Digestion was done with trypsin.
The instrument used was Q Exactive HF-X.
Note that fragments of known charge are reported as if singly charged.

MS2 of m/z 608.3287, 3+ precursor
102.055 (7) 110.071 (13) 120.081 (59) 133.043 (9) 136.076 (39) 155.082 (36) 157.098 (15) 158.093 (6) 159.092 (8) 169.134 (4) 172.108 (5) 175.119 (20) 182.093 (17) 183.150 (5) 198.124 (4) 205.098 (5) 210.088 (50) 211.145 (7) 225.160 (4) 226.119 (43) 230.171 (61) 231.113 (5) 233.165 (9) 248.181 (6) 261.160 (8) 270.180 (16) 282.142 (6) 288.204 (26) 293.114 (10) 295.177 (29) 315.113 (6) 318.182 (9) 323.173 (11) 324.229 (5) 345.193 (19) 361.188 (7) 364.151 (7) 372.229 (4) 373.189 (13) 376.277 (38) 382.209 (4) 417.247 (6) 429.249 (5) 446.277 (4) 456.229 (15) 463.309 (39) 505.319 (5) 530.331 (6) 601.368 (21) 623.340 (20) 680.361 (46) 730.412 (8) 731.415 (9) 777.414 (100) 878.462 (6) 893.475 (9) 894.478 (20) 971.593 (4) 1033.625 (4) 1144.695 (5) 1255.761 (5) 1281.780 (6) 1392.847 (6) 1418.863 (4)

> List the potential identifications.
1. GVLFGVPGAFTPGC[+57.0215]SK[+229.1629]: near certain, 99%

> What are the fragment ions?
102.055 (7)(unassigned) 110.071 (13)(unassigned) 120.081 (59)(imm. F) 133.043 (9)(imm. C(cam)) 136.076 (39)(unassigned) 155.082 (36)(unassigned) 157.098 (15)(b2) 158.093 (6)(unassigned) 159.092 (8)(unassigned) 169.134 (4)(unassigned) 172.108 (5)(unassigned) 175.119 (20)(unassigned) 182.093 (17)(unassigned) 183.150 (5)(unassigned) 198.124 (4)(unassigned) 205.098 (5)(unassigned) 210.088 (50)(unassigned) 211.145 (7)(unassigned) 225.160 (4)(unassigned) 226.119 (43)(internal PGA) 230.171 (61)(intact tag) 231.113 (5)(unassigned) 233.165 (9)(unassigned) 248.181 (6)(unassigned) 261.160 (8)(unassigned) 270.180 (16)(b3) 282.142 (6)(unassigned) 288.204 (26)(unassigned) 293.114 (10)(unassigned) 295.177 (29)(unassigned) 315.113 (6)(internal PGC[+57.0215]) 318.182 (9)(internal LFG) 323.173 (11)(unassigned) 324.229 (5)(unassigned) 345.193 (19)(unassigned) 361.188 (7)(unassigned) 364.151 (7)(unassigned) 372.229 (4)(unassigned) 373.189 (13)(internal PGAF) 376.277 (38)(y1) 382.209 (4)(unassigned) 417.247 (6)(b4) 429.249 (5)(unassigned) 446.277 (4)(unassigned) 456.229 (15)(unassigned) 463.309 (39)(y2) 505.319 (5)(unassigned) 530.331 (6)(unassigned) 601.368 (21)(unassigned) 623.340 (20)(y3) 680.361 (46)(y4) 730.412 (8)(unassigned) 731.415 (9)(unassigned) 777.414 (100)(y5) 878.462 (6)(y6) 893.475 (9)(unassigned) 894.478 (20)(unassigned) 971.593 (4)(unassigned) 1033.625 (4)(unassigned) 1144.695 (5)(unassigned) 1255.761 (5)(unassigned) 1281.780 (6)(unassigned) 1392.847 (6)(unassigned) 1418.863 (4)(unassigned)